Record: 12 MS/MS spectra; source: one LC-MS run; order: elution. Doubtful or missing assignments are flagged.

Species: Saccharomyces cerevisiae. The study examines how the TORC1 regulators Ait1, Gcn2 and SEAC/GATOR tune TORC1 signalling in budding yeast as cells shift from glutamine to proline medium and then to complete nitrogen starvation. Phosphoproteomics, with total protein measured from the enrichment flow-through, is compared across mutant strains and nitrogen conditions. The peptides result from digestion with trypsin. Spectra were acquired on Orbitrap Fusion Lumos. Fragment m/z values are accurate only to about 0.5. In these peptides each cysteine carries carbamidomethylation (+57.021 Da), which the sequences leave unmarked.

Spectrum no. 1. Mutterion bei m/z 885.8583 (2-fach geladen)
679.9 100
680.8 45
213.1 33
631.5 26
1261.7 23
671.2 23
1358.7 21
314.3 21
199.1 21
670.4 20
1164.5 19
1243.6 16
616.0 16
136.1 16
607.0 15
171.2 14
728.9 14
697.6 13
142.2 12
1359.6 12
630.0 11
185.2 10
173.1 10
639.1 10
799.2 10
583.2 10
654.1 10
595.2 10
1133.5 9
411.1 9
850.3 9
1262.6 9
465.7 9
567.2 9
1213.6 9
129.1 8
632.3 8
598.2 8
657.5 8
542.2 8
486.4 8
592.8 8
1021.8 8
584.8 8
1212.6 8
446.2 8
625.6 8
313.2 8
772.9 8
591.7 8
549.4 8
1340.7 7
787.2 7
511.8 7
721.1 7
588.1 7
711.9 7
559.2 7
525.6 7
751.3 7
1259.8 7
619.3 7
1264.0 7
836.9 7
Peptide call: TPDPPSYDESHS[Phospho]TEK with an M+1 precursor (0.65); alternatively TPDPPSYDESHST[Phospho]EK with an M+1 precursor (0.30)
Species: Saccharomyces cerevisiae
Interpreted peaks (top candidate): {"679.9": "y12-H3PO4^2", "631.5": "y11-H3PO4^2", "1261.7": "y11-H3PO4", "1358.7": "y12-H3PO4", "314.3": "b3", "199.1": "b2", "670.4": "y6-H3PO4", "1164.5": "y10-H3PO4", "136.1": "Imm-Y", "171.2": "a2", "728.9": "y12^2", "697.6": "b12^2", "799.2": "y7-H3PO4", "583.2": "y5-H3PO4 or y10-H3PO4^2", "595.2": "b6", "411.1": "b4", "567.2": "a6", "129.1": "y1-H2O", "446.2": "y4-H3PO4", "588.1": "y9^2", "751.3": "y6-NH3"}

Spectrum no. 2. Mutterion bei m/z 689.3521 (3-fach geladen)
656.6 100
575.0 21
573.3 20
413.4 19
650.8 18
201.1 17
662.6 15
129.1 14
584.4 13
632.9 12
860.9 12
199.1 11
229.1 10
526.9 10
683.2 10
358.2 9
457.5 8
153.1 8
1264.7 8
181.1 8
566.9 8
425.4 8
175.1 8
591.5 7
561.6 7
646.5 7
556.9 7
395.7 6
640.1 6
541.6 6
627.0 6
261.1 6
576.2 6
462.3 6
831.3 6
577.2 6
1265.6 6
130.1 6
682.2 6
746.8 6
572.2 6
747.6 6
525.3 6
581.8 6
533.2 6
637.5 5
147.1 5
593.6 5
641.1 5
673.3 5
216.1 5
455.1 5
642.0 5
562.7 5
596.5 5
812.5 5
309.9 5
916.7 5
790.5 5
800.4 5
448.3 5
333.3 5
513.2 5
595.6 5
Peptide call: SLNRRES[Phospho]VQDNLPSTIR with an M+1 precursor (0.95); alternatively S[Phospho]LNRRESVQDNLPSTIR with an M+1 precursor (0.05)
Calculated mass: 2064.0113 Da; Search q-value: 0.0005; Species: Saccharomyces cerevisiae; Residues the ladder does not order: S1-L2, N3-D10, N11-L12, P13-I16
Interpreted peaks (top candidate): {"656.6": "precursor-H3PO4^3", "573.3": "y5", "413.4": "b7-H3PO4^2", "201.1": "b2", "584.4": "b10-H3PO4^2 or y14^3", "526.9": "b9-H3PO4^2", "683.2": "precursor-H2O^3", "175.1": "y1", "800.4": "y7"}

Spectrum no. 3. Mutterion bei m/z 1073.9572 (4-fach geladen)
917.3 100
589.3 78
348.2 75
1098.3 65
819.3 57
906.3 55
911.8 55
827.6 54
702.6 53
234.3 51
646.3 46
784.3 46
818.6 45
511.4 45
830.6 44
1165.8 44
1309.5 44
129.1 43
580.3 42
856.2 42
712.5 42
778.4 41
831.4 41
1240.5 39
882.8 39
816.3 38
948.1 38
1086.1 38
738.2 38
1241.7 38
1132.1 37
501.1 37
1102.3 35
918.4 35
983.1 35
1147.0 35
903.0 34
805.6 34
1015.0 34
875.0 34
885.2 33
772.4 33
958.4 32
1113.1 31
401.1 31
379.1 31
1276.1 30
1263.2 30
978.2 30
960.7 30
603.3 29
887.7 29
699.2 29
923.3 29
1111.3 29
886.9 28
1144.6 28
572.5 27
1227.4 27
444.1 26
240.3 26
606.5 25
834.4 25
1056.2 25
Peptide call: KANSDTSDGTSTFRDHDEEEQEAT[Phospho]DEDENQQIQLNSK with an M+1 precursor (0.80); alternatively something else (0.20)
Interpreted peaks: {"589.3": "y5", "348.2": "y3", "819.3": "b8", "827.6": "b22^3", "702.6": "y6", "234.3": "y2", "830.6": "y7", "1165.8": "b12", "1240.5": "b22^2", "983.1": "b18^2", "958.4": "y8", "1276.1": "b23^2"}

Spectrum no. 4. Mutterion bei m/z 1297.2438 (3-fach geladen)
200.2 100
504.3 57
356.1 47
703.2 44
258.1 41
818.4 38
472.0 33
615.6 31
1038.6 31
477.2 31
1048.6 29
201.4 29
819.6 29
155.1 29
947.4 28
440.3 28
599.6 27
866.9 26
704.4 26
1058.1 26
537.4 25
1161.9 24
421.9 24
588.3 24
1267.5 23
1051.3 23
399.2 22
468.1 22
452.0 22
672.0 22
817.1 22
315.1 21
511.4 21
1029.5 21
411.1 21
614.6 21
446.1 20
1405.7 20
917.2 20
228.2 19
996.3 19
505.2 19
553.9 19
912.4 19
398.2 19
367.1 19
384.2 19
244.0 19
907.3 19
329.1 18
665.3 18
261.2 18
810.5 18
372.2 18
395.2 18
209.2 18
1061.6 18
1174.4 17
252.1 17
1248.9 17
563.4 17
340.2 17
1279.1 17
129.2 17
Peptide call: NLQEGTGLGDGEGAQNNNKDVEQDEDLTEDAQNENK with an M+1 precursor (0.45); alternatively NLQEGTGLGDGEGAQN[Deamidated]NNKDVEQDEDLTEDAQNENK (0.20); alternatively NLQEGTGLGDGEGAQNNN[Deamidated]KDVEQDEDLTEDAQNENK (0.10); alternatively NLQEGTGLGDGEGAQNN[Deamidated]NKDVEQDEDLTEDAQNENK (0.10); alternatively something else (0.15)
Species: Saccharomyces cerevisiae
Interpreted peaks (top candidate): {"200.2": "a2", "504.3": "y4", "356.1": "b3", "703.2": "y6", "818.4": "y7", "1048.6": "y9", "947.4": "y8", "704.4": "y6 M+1", "468.1": "b4-NH3", "1405.7": "y12", "228.2": "b2", "505.2": "y4 M+1", "261.2": "y2", "372.2": "y3-H2O"}

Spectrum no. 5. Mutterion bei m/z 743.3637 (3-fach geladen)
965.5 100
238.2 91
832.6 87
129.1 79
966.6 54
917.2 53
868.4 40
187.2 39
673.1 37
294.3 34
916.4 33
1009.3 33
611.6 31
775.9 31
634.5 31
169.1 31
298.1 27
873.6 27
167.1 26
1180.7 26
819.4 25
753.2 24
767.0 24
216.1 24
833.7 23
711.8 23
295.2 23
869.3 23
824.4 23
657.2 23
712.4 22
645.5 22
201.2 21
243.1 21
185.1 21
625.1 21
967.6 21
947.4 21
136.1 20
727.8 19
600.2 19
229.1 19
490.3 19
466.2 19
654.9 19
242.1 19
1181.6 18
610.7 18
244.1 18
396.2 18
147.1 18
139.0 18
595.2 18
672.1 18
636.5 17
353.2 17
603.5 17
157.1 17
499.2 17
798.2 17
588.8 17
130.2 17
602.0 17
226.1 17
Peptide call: LDS[Phospho]PALELQSKPDKSDEFK with an M+1 precursor (0.99)
Calculated mass: 2226.0457 Da; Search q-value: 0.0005; Species: Saccharomyces cerevisiae; Residues the ladder does not order: L1-D2, P4-A5, S10-K11, D13-E17
Interpreted peaks: {"965.5": "y8", "832.6": "y14^2", "129.1": "y1-H2O", "966.6": "y8 M+1", "868.4": "y7", "294.3": "y2", "916.4": "y16^2", "611.6": "y16^3", "775.9": "y13^2", "298.1": "b3-H3PO4", "1180.7": "y10", "753.2": "b14-H3PO4^2", "767.0": "y13-H2O^2", "711.8": "y12^2", "869.3": "y7 M+1", "201.2": "a2", "229.1": "b2", "466.2": "b5-H3PO4", "654.9": "y11^2", "1181.6": "y10 M+1", "396.2": "b3", "147.1": "y1"}

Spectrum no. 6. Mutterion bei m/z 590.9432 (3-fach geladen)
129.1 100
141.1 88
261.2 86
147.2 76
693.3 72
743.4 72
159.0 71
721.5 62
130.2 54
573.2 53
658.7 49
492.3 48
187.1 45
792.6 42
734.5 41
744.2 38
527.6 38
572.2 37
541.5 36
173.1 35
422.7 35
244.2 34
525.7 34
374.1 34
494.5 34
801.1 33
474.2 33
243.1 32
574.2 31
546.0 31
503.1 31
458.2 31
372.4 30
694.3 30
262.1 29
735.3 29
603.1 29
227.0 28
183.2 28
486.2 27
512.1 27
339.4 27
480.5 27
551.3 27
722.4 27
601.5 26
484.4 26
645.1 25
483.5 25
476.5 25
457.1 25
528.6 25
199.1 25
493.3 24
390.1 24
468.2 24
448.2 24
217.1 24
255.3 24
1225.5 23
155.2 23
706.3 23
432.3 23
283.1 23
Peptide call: ADTS[Phospho]IRLEGDELENK with an M+1 precursor (0.75); alternatively ADT[Phospho]SIRLEGDELENK with an M+1 precursor (0.25)
Species: Saccharomyces cerevisiae
Interpreted peaks (top candidate): {"129.1": "y1-H2O", "261.2": "y2", "147.2": "y1", "159.0": "a2", "658.7": "y11^2", "187.1": "b2", "792.6": "y13^2", "374.1": "y6^2", "801.1": "y14-H3PO4^2", "243.1": "y2-H2O", "503.1": "y4", "486.2": "y4-NH3", "512.1": "b9^2", "390.1": "y3", "706.3": "b6-H2O or b13-H3PO4^2"}

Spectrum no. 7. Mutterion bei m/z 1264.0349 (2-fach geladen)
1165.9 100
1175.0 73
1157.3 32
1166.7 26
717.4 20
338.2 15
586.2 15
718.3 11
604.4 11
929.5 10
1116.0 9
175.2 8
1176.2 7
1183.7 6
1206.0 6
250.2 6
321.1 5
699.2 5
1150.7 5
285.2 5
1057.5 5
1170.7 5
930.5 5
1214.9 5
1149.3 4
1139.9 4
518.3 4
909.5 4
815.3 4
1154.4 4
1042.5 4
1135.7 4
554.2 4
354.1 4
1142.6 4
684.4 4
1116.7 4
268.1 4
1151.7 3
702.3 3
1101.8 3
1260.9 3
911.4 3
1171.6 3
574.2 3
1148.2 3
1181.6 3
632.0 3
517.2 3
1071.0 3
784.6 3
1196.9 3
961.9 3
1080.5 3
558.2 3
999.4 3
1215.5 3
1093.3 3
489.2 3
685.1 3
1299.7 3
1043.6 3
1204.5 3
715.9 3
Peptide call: KRS[Phospho]YSPNAY[Phospho]EIQPDYSEYR with an M+1 precursor (0.50); alternatively KRSYS[Phospho]PNAY[Phospho]EIQPDYSEYR with an M+1 precursor (0.40)
Species: Saccharomyces cerevisiae
Interpreted peaks (top candidate): {"717.4": "y5", "338.2": "y2", "586.2": "y9^2", "718.3": "y5 M+1", "604.4": "b5-H3PO4", "929.5": "y7", "175.2": "y1", "1150.7": "y18-H3PO4^2", "285.2": "b2", "1057.5": "y8", "1170.7": "y9", "930.5": "y7 M+1", "554.2": "y4", "684.4": "b5-H2O", "268.1": "b2-NH3", "702.3": "b5", "911.4": "y7-H2O", "1171.6": "y9 M+1", "1299.7": "y10"}

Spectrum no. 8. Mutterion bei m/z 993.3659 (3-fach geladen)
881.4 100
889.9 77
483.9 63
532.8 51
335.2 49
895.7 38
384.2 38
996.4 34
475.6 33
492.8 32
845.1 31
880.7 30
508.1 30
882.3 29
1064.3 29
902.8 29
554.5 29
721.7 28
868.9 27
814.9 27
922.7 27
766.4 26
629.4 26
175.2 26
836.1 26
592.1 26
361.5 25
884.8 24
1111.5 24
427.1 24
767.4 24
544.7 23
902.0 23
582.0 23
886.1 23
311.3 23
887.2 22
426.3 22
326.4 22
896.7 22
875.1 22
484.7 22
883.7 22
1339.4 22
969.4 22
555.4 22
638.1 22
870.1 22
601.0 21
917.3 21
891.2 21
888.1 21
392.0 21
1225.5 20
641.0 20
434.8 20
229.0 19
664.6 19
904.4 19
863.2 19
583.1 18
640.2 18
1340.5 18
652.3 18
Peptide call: ARRTS[Phospho]DLS[Phospho]DFS[Phospho]YNNDDDEEFGER (0.35); alternatively ARRT[Phospho]SDLS[Phospho]DFS[Phospho]YNNDDDEEFGER (0.25); alternatively ARRTS[Phospho]DLS[Phospho]DFSY[Phospho]NNDDDEEFGER (0.15); alternatively ARRT[Phospho]SDLS[Phospho]DFSY[Phospho]NNDDDEEFGER (0.10); alternatively something else (0.15)
Species: Saccharomyces cerevisiae
Interpreted peaks (top candidate): {"881.4": "y7", "532.8": "b9-H3PO4^2", "335.2": "b6-H3PO4^2", "384.2": "b3 or b6^2", "996.4": "y8", "475.6": "b8-H3PO4^2", "508.1": "y4", "882.3": "y7 M+1", "1064.3": "b9-H3PO4", "554.5": "b5-H3PO4", "766.4": "y6", "175.2": "y1", "1111.5": "y9", "582.0": "b9^2", "1339.4": "y11", "392.0": "b7-H3PO4^2", "1225.5": "y10", "1340.5": "y11 M+1", "652.3": "b5"}

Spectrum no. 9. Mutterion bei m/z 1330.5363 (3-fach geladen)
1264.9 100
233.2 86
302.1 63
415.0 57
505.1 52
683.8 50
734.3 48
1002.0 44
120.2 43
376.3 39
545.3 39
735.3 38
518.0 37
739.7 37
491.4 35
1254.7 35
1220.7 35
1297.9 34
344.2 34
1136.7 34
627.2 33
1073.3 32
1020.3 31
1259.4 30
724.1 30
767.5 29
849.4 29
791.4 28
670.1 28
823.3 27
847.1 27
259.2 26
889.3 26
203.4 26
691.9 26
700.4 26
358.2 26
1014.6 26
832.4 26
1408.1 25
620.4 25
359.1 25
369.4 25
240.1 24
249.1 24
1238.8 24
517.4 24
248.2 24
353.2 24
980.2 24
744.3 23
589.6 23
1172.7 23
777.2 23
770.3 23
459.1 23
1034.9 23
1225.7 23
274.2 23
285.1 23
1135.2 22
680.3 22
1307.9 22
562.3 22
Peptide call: FIDDAIEDTSLDSNDDGGEGNGQS[Phospho]YDDDVDNDKETK with an M+1 precursor (0.30); alternatively FIDDAIEDTSLDSNDDGGEGNGQSY[Phospho]DDDVDNDKETK with an M+1 precursor (0.25); alternatively FIDDAIEDTSLDS[Phospho]NDDGGEGNGQSYDDDVDNDKETK with an M+1 precursor (0.20); alternatively FIDDAIEDTS[Phospho]LDSNDDGGEGNGQSYDDDVDNDKETK with an M+1 precursor (0.05); alternatively something else (0.20)
Species: Saccharomyces cerevisiae
Interpreted peaks (top candidate): {"233.2": "a2", "505.1": "y4", "734.3": "y6", "120.2": "Imm-F", "376.3": "b3", "491.4": "b4", "1220.7": "b11", "1297.9": "precursor-H3PO4^3", "1020.3": "b9", "849.4": "y7", "358.2": "b3-H2O", "832.4": "y7-NH3", "620.4": "y5", "248.2": "y2", "562.3": "b5"}

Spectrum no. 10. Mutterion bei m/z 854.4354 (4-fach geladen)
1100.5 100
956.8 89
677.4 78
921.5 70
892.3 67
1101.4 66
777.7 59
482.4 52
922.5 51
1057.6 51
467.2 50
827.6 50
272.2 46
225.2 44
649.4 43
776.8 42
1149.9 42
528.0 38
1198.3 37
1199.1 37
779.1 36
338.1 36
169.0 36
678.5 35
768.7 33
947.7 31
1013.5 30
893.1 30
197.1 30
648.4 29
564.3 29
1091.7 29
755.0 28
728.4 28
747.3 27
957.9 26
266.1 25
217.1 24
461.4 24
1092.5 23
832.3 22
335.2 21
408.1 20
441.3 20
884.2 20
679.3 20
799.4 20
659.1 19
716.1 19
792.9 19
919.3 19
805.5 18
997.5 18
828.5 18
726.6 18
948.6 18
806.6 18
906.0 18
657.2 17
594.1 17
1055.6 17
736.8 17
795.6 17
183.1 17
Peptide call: SHLEPIPFPVSSIEETPTANDIRHPS[Phospho]PLPR with an M+1 precursor (0.95)
Calculated mass: 3412.6817 Da; Species: Saccharomyces cerevisiae; Residues the ladder does not order: S1-H2, P7-F8, P9-E15, T16-P25, P27-L28, P29-R30
Interpreted peaks: {"677.4": "b6", "921.5": "b8", "482.4": "y4", "922.5": "b8 M+1", "467.2": "b4", "827.6": "y15-H3PO4^2", "272.2": "y2", "225.2": "b2", "649.4": "y5", "1198.3": "y22-H3PO4^2 or y21^2", "338.1": "b3", "678.5": "b6 M+1", "197.1": "a2", "648.4": "y6-H3PO4", "564.3": "b5", "728.4": "y6-H2O or y13-H3PO4^2", "461.4": "b8^2", "832.3": "b15^2", "799.4": "y21^3 or y22-H3PO4^3"}

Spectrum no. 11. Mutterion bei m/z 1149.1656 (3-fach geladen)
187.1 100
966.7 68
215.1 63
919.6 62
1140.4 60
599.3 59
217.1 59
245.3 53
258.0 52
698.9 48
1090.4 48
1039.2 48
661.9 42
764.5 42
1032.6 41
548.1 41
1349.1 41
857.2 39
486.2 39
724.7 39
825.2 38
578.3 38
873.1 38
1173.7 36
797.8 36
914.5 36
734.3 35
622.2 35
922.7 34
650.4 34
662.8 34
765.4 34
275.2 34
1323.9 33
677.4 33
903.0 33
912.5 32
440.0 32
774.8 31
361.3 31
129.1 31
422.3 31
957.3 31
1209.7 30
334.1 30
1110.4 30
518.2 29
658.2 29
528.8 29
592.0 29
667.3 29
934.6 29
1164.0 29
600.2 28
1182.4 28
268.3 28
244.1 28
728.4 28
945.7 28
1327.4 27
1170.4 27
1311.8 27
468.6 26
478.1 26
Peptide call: SGPFSNLSYDSNESEQRGS[Phospho]ITDNDNDLFQK with an M+1 precursor (0.25); alternatively SGPFSNLSYDSNES[Phospho]EQRGSITDNDNDLFQK with an M+1 precursor (0.20); alternatively SGPFS[Phospho]NLSYDSNESEQRGSITDNDNDLFQK with an M+1 precursor (0.10); alternatively SGPFSNLSYDS[Phospho]NESEQRGSITDNDNDLFQK with an M+1 precursor (0.10); alternatively something else (0.35)
Interpreted peaks (top candidate): {"661.9": "y11^2", "764.5": "y6", "1349.1": "b25-H3PO4^2", "650.4": "y5", "275.2": "y2", "129.1": "y1-H2O", "422.3": "y3", "1209.7": "y10", "518.2": "y4-NH3", "268.3": "y4^2"}

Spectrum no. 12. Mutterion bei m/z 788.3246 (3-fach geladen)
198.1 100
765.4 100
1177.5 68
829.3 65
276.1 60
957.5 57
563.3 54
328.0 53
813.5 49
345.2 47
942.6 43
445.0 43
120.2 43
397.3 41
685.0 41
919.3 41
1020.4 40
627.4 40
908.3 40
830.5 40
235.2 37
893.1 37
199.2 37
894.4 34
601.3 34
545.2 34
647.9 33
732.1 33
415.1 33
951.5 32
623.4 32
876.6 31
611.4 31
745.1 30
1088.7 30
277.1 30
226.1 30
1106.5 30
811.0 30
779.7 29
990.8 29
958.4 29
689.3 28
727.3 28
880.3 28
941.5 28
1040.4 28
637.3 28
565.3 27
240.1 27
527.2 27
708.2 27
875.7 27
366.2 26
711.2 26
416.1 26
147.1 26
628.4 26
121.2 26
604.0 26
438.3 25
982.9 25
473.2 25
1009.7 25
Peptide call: GSAFS[Phospho]PDDSVSQFQSDGFM[Oxidation]TR with an M+1 precursor (0.30); alternatively GSAFSPDDSVS[Phospho]QFQSDGFM[Oxidation]TR with an M+1 precursor (0.25); alternatively GSAFSPDDS[Phospho]VSQFQSDGFM[Oxidation]TR with an M+1 precursor (0.20); alternatively GS[Phospho]AFSPDDSVSQFQSDGFM[Oxidation]TR with an M+1 precursor (0.10); alternatively something else (0.15)
Species: Saccharomyces cerevisiae
Interpreted peaks (top candidate): {"829.3": "y7", "276.1": "y2", "957.5": "y8", "120.2": "Imm-F", "627.4": "y5 or b6", "811.0": "y14^2 or b15^2", "958.4": "y8 M+1", "473.2": "b10-H3PO4^2 or b9^2"}